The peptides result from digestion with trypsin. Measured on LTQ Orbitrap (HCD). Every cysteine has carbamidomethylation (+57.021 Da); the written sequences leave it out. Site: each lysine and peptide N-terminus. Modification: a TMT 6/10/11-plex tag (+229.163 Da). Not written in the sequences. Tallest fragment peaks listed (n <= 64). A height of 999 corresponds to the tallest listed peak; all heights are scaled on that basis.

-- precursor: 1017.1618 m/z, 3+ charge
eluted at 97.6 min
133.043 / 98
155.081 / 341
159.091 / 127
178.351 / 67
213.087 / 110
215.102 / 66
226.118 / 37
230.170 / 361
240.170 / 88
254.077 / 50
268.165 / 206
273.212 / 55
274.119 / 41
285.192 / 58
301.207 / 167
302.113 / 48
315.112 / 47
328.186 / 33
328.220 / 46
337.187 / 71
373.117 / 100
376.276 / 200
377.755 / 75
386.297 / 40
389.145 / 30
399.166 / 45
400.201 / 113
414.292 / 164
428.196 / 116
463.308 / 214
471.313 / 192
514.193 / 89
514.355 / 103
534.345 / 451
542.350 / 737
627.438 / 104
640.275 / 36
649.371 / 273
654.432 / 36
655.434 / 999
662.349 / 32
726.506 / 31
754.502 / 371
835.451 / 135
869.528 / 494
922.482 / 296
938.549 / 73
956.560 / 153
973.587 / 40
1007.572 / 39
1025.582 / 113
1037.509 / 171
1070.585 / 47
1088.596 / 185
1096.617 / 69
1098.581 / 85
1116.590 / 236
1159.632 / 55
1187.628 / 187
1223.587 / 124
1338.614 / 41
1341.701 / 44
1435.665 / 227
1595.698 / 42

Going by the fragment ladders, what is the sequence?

The uncharged mass of the precursor at m/z 1017.1618 (3+) is 3048.464 Da.

y series, read from the C-terminus, starting from water plus a proton (19.018):
y1 376.276: +357.258 = K(+229.16)
y2 463.308: +87.032 = S
y3 534.345: +71.037 = A
y4 649.371: +115.026 = D
y5 835.451: +186.080 = W
y6 922.482: +87.031 = S
y7 1037.509: +115.027 = D
y8 1223.587: +186.078 = W
y9 1338.614: +115.027 = D
y10 1435.665: +97.051 = P
y11 1595.698: +160.033 = C(+57.02)
Going from the last y ion to the whole peptide (MH+): 1453.77 = an unassigned stretch

Reading the b ions from the N-terminus, with a proton (1.007) as the start:
b1 301.207: +300.200 = A with the terminal +229.16
b2 414.292: +113.085 = L/I
b3 471.313: +57.021 = G
b4 542.350: +71.037 = A
b5 655.434: +113.084 = L/I
b6 754.502: +99.068 = V
b7 869.528: +115.026 = D
b8 956.560: +87.032 = S
b9 1116.590: +160.030 = C(+57.02)
b10 1187.628: +71.038 = A
b12 1341.701: +154.073 = a gap that may be G + P (this step gives no order)

The complement of y 1595.698 lies 113.08 from b 1341.701: L/I

Combined: ALGALVDSCA<154.073>LCPDWDSWDASK. These steps give only the mass of each gap. Leu and Ile weigh the same, so both are written L.

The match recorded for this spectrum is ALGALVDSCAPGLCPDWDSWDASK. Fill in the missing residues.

- PG: calculated 154.074, observed 154.073
Peptide mass: 3048.473 Da (calculated).

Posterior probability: 99%
Interpreted peaks: 376.28 (y1) | 463.31 (y2) | 534.35 (y3) | 649.37 (y4) | 835.45 (y5) | 922.48 (y6) | 1037.51 (y7) | 1223.59 (y8) | 1338.61 (y9) | 1435.67 (y10) | 1595.70 (y11) | 301.21 (b1) | 414.29 (b2) | 471.31 (b3) | 542.35 (b4) | 655.43 (b5) | 754.50 (b6) | 869.53 (b7) | 956.56 (b8) | 1116.59 (b9) | 1187.63 (b10) | 1341.70 (b12) | 938.55 (b8-H2O) | 1098.58 (b9-H2O) | 273.21 (a1) | 386.30 (a2) | 514.36 (a4) | 627.44 (a5) | 726.51 (a6) | 1088.60 (a9) | 1159.63 (a10) | 155.08 (PG internal) | 213.09 (PD internal) | 215.10 (VD internal) | 226.12 (APG internal) | 268.17 (PGL internal) | 274.12 (SW internal) | 302.11 (DW internal) | 328.19 (LVD internal) | 373.12 (CPD internal) | 389.15 (WDS internal) | 399.17 (PDW internal) | 428.20 (PGLC internal) | 514.19 (PDWD internal) | 640.28 (PGLCPD internal) | 133.04 (C(cam) immonium) | 159.09 (W immonium) | 230.17 (intact tag)